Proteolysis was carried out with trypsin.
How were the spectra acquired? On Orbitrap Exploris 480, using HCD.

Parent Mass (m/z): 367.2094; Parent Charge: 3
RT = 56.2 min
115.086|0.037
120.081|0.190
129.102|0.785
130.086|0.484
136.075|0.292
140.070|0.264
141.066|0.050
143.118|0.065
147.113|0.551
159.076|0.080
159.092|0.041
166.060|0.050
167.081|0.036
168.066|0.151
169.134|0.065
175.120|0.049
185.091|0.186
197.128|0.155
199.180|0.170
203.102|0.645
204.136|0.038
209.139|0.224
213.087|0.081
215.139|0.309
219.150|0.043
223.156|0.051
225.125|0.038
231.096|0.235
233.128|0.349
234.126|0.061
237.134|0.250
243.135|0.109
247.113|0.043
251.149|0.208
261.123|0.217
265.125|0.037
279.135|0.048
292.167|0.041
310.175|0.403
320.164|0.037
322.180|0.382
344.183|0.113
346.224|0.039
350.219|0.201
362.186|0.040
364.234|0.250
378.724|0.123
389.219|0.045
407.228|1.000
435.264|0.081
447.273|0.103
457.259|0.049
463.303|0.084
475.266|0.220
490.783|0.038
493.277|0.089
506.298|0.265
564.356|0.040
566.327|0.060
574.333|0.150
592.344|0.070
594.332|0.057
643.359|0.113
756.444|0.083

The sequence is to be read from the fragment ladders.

Precursor m/z 367.2094, charge 3+, neutral mass 1098.606 Da.

Take water plus a proton (19.018) as the start and read the y series from the C-terminus:
y1 147.113: +128.095 = K
y2 310.175: +163.062 = Y
y3 407.228: +97.053 = P
y4 506.298: +99.070 = V
y5 643.359: +137.061 = H
y6 756.444: +113.085 = L/I
From the last y ion to the intact peptide (MH+): 343.17 = a gap, left open

From the N-terminus, the b series, with one proton (1.007) as its origin:
b2 231.096: +230.089 = a mass that would fit E + T
b3 344.183: +113.087 = L/I
b4 457.259: +113.076 = L/I
b5 594.332: +137.073 = H

Partial sequence: <230.089>LLHVPYK. L stands for leucine or isoleucine, which have the same mass.

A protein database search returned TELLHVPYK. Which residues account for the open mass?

Gap 230.089 -> TE (230.090)
Calculated mass 1098.607 Da; observed 1098.606 Da.

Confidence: almost certain
Peak annotations: {"y1 +K": 147.11, "y2 +Y": 310.18, "y3 +P": 407.23, "y4 +V": 506.30, "y5 +H": 643.36, "y5^2": 322.18, "y6 +L": 756.44, "y6^2": 378.72, "y7^2 +L": 435.26, "b2 +TE": 231.10, "b3 +L": 344.18, "b4 +L": 457.26, "b5 +H": 594.33, "y1-18": 129.10, "y1-17": 130.09, "y2-18": 292.17, "y3-18": 389.22, "y8-18^2": 490.78, "b2-18": 213.09, "a2": 203.10, "a5": 566.33, "internal VP-28": 169.13, "internal VP": 197.13, "internal HV-28": 209.14, "internal EL-28": 215.14, "internal LH-28": 223.16, "internal EL-18": 225.13, "internal PY-28": 233.13, "internal HV": 237.13, "internal EL": 243.14, "internal LH": 251.15, "internal PY": 261.12, "internal LHV": 350.22, "internal LLH": 364.23, "internal LHVP": 447.27, "internal LLHV": 463.30, "internal ELLH": 493.28, "imm(Y)": 136.08}